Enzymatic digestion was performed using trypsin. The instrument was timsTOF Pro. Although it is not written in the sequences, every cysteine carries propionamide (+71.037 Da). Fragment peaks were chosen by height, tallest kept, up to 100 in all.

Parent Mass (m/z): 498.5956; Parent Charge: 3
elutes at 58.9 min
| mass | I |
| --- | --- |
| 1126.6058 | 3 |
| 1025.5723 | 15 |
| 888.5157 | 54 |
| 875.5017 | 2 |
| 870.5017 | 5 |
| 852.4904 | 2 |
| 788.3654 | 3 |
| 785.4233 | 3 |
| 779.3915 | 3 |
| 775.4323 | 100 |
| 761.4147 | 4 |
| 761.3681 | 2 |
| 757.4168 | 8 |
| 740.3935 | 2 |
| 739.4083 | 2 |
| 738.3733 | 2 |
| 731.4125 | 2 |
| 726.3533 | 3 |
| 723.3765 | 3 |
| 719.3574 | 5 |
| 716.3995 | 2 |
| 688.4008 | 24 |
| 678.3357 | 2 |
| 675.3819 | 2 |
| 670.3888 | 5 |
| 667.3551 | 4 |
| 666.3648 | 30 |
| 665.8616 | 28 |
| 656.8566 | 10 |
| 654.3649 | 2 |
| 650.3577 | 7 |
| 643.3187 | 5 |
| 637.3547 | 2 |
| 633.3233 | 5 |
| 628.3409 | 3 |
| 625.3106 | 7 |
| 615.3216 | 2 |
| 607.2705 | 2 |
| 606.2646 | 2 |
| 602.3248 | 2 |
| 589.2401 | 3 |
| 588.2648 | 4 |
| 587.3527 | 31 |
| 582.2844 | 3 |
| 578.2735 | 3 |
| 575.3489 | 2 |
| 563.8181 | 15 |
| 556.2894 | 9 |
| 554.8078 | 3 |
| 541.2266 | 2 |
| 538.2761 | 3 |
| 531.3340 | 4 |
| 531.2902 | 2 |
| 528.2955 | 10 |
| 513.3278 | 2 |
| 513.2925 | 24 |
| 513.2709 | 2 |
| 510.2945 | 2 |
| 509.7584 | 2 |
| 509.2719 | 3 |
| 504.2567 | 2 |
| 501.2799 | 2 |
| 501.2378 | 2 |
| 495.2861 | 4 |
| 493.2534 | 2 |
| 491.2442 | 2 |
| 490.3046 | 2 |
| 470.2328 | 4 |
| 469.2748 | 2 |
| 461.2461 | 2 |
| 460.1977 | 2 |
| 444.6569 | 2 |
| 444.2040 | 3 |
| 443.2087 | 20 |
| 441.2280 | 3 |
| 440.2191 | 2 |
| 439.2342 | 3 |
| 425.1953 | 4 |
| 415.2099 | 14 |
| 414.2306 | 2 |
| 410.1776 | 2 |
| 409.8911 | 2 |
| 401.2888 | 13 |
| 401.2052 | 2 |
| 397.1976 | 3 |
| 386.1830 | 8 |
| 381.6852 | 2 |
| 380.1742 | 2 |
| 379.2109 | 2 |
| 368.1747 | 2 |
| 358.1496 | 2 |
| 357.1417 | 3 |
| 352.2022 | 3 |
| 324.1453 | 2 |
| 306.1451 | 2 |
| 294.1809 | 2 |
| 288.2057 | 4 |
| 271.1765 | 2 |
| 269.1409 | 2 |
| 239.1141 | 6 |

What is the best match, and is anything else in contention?
YGFTHLSTGELLR
Confidence in the match: very strong

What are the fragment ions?
- 775.4323: y7
- 888.5157: y8
- 587.3527: y5
- 666.3648: y12(2+) iso1
- 665.8616: y12(2+)
- 513.2925: y9(2+)
- 688.4008: y6
- 443.2087: int(GFTH)
- 1025.5723: y9
- 563.8181: y10(2+)
- 401.2888: y3
- 656.8566: y12-H2O(2+)
- 757.4168: y7-H2O
- 386.1830: int(FTH)
- 239.1141: int(TH)
- 870.5017: y8-H2O
- 719.3574: b6
- 670.3888: y6-H2O
- 288.2057: y2
- 588.2648: b5-H2O
- 578.2735: a5
- 554.8078: y10-H2O(2+)
- 439.2342: int(THLS)
- 628.3409: y11-H2O(2+)
- 788.3654: b7-H2O
- 352.2022: int(THL)
- 637.3547: y11(2+)
- 368.1747: int(FTH-H2O)
- 294.1809: y5(2+)
- 306.1451: int(GFT)
- 379.2109: y7-H2O(2+)
- 401.2052: int(TGEL)
- 271.1765: y2-NH3
- 606.2646: b5

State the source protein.
Adenylate kinase isoenzyme 5 (AK5, Q9Y6K8), residues 400 to 412.

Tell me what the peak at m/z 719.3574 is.
The annotation at m/z 719.3574 is b6, which stands for the first 6 residues (YGFTHL), charge 1+.

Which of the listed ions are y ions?
y2, y3, y5, y6, y7, y8, y9, y10, y11 and y12.